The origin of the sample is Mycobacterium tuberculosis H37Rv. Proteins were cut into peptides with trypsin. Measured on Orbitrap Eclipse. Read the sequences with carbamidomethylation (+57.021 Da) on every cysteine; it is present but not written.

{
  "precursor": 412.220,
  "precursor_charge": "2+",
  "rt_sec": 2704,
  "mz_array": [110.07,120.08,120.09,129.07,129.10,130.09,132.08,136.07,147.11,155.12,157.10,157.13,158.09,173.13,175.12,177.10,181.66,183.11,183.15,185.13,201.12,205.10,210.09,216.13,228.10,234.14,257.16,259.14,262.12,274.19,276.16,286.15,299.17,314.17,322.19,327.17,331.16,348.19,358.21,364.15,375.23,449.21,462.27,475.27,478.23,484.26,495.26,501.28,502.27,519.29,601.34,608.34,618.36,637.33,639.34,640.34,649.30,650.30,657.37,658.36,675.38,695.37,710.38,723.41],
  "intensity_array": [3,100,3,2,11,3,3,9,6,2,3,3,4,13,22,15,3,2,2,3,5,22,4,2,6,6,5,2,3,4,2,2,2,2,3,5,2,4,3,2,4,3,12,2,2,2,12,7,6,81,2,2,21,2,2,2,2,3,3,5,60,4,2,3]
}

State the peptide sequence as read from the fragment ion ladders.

The neutral mass is 822.425 Da for the 2+ precursor at m/z 412.220.

y ladder, read from the C-terminal end, beginning with water plus a proton (19.018):
y1 147.11: +128.09 = K
y2 234.14: +87.03 = S
y3 348.19: +114.05 = N
y4 495.26: +147.07 = F
y5 608.34: +113.08 = L/I
y6 695.37: +87.03 = S
Beyond the last y ion, up to the whole peptide (MH+): 128.06 = a gap that may be Q, or A + G (this step gives no order)

What the steps support is [128.06 Da]SLFNSK; they leave the rest open. Read L as L or I.

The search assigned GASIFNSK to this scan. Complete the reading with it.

Gap 128.06 -> GA (128.059)
Whole peptide: calculated 822.424 Da, measured 822.425.

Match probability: 99%
Ions assigned: 120.08 F immonium; 129.07 b2; 129.10 y1-18; 130.09 y1-17; 147.11 y1; 216.13 y2-18; 234.14 y2; 331.16 y3-17; 348.19 y3; 478.23 y4-17; 495.26 y4; 608.34 y5; 695.37 y6
Another precursor seems to contribute: FGVGSTVR (2+), giving 175.12 y1; 205.10 b2; 274.19 y2; 375.23 y3; 462.27 y4; 519.29 y5; 618.36 y6; 675.38 y7